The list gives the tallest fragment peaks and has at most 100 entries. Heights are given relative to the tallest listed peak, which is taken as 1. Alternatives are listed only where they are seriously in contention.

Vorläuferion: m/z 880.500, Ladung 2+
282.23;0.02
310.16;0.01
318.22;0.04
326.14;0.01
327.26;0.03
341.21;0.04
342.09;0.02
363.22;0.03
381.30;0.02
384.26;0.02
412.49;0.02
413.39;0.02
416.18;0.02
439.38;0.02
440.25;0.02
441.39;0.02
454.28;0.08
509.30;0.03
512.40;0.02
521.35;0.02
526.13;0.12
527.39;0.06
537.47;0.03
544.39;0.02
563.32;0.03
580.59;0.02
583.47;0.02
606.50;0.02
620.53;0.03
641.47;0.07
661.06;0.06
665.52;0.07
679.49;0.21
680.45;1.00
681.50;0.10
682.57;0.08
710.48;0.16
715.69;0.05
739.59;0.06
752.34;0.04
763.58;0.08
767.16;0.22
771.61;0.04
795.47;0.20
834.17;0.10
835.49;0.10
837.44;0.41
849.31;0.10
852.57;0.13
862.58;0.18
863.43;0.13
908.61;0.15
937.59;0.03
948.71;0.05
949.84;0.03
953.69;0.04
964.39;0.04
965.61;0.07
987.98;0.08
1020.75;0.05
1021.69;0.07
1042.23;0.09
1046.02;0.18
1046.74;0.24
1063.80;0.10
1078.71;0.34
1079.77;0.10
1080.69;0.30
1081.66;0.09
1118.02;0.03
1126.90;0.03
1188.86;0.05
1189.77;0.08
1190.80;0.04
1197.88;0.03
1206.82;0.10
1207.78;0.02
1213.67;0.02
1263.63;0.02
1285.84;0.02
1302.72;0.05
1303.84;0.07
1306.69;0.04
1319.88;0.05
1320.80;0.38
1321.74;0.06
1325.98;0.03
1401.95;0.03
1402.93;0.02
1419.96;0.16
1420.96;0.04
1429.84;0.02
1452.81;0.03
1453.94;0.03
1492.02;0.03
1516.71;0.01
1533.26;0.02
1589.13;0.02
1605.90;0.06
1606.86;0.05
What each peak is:
mz,ion
318.22,y(2)+ +YK(+8.01)
454.28,y(3)+ +K(+8.01)
583.47,y(4)+ +E
680.45,y(5)+ +P
795.47,y(6)+ +D
908.61,y(7)+ +L
1021.69,y(8)+ +L
1078.71,y(9)+ +G
1206.82,y(10)+ +Q
1320.80,y(11)+ +N
661.06,y(11)++
1419.96,y(12)+ +V
710.48,y(12)++
767.16,y(13)++ +I
341.21,b(3)+ +LNI
440.25,b(4)+ +V
739.59,b(7)+ +NQG
852.57,b(8)+ +L
965.61,b(9)+ +L
1080.69,b(10)+ +D
1306.69,b(12)+ +PE
1605.90,b(14)+ +K(+8.01)Y
1189.77,y(10)-NH3+
1302.72,y(11)-H2O+
1303.84,y(11)-NH3+
1401.95,y(12)-H2O+
537.47,b(5)-NH3+
665.52,b(6)-NH3+
835.49,b(8)-NH3+
948.71,b(9)-NH3+
681.50,y(5)+ isotope
949.84,b(9)-NH3+ isotope
1079.77,y(9)+ isotope
1081.66,b(10)+ isotope
1190.80,y(10)-NH3+ isotope
1207.78,y(10)+ isotope
1321.74,y(11)+ isotope
1420.96,y(12)+ isotope
1606.86,b(14)+ isotope
Assignment: LNIVNQGLLDPEK(+8.01)YK(+8.01) (prob. 0.99)
Elemental formula: C67[13C]12H130N16[15N]4O24
Monoisotopic mass: 1758.9851 Da
Share of listed intensity explained: 58%
Backbone bonds with an ion: 13 of 14
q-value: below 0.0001
Measured neutral mass: 1758.985 Da
Order taken from the database: L1-N2

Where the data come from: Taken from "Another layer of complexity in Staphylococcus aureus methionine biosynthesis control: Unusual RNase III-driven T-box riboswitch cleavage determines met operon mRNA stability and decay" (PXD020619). Material from Staphylococcus aureus subsp. aureus str. Newman was analysed. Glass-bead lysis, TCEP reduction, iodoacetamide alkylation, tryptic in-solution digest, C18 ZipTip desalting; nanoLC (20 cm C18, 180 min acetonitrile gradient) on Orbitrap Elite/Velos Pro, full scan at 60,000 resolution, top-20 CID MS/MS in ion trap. Proteolysis: trypsin. Fragment tolerance: 0.5 m/z.